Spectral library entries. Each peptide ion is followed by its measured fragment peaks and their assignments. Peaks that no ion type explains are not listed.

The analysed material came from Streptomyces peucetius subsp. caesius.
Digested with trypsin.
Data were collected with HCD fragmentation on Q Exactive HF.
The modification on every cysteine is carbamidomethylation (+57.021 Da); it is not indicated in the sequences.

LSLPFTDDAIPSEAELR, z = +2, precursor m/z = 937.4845
173.128  4.4 "a2"
175.119  9.8 "y1"
201.123  4.5 "b2"
217.134  20.8 "internal PF-28"
231.113  3.1 "internal FT-18"
245.129  15.3 "internal PF"
249.123  14.3 "internal FT"
288.203  12.7 "y2"
296.198  4.7 "b3-18"
328.166  3.9 "internal PFT-18"
346.177  7.9 "internal PFT"
403.146  2.7 "internal TDDA"
461.205  14.1 "internal PFTD"
488.284  7.9 "y4"
576.230  8.6 "internal PFTDD"
647.269  10.5 "internal PFTDDA"
732.358  5.1 "y13^2+"
771.874  3.7 "y14-18^2+"
780.882  3.7 "y14^2+"
781.379  4.0 "y14^2+ iso1"
801.411  100.0 "y7"
837.418  2.4 "y15^2+"
914.494  14.0 "y8"
985.530  16.9 "y9"
1100.547  21.8 "y10"
1215.587  15.1 "y11"
1316.635  24.5 "y12"
1463.702  9.4 "y13"
1560.758  18.7 "y14"
Probability: 99%

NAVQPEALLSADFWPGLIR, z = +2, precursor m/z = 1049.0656
158.093  30.9 "a2"
171.112  4.0 "internal AV"
175.119  10.1 "y1"
186.088  45.5 "b2"
199.107  3.4 "internal PE-28"
209.091  3.0 "internal PE-18"
226.119  8.8 "internal QP"
227.103  8.2 "internal PE"
228.135  14.6 "internal VQ"
257.160  12.2 "a3"
267.146  9.3 "b3-18"
268.129  10.7 "b3-17"
285.156  81.7 "b3"
288.203  5.6 "y2"
298.140  22.3 "internal PEA"
299.172  3.8 "internal AVQ"
381.249  3.3 "internal PGLI"
411.223  12.4 "internal PEAL"
413.217  3.9 "b4"
524.309  6.3 "internal PEALL"
538.333  8.1 "y5-17"
555.361  48.6 "y5"
741.445  13.1 "y6"
888.508  42.3 "y7"
897.980  10.8 "y16-18^2+"
1003.530  14.4 "y8"
1074.572  18.1 "y9"
1161.606  47.1 "y10"
1274.688  34.2 "y11"
1387.776  19.5 "y12"
1458.826  14.7 "y13"
1587.839  7.1 "y14"
1684.909  100.0 "y15"
1795.935  8.0 "y16-17"
Probability: 99%

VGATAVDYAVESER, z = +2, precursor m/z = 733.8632
129.102  45.2 "a2"
136.076  9.8 "immonium Y"
143.118  34.9 "internal AV-28"
145.097  14.1 "internal AT-28"
155.081  15.5 "internal AT-18"
157.097  45.2 "b2"
158.092  10.4 "y1-17"
171.112  8.7 "internal AV"
173.092  25.1 "internal AT"
175.119  70.6 "y1"
212.104  23.3 "internal GAT-18"
228.135  23.1 "b3"
230.114  19.3 "internal GAT"
301.153  29.5 "internal GATA"
311.172  23.9 "b4-18"
329.181  11.6 "b4"
350.134  9.6 "internal DYA"
382.209  26.8 "b5-18"
391.195  21.3 "y3"
400.216  20.7 "b5"
520.236  20.3 "y4"
619.306  28.0 "y5"
690.344  39.5 "y6"
724.861  20.5 "parent-18^2+"
853.405  67.2 "y7"
968.430  100.0 "y8"
1067.501  74.8 "y9"
1138.540  47.6 "y10"
1239.579  15.6 "y11"
1310.619  7.1 "y12"
1367.631  9.9 "y13"
Probability: 99%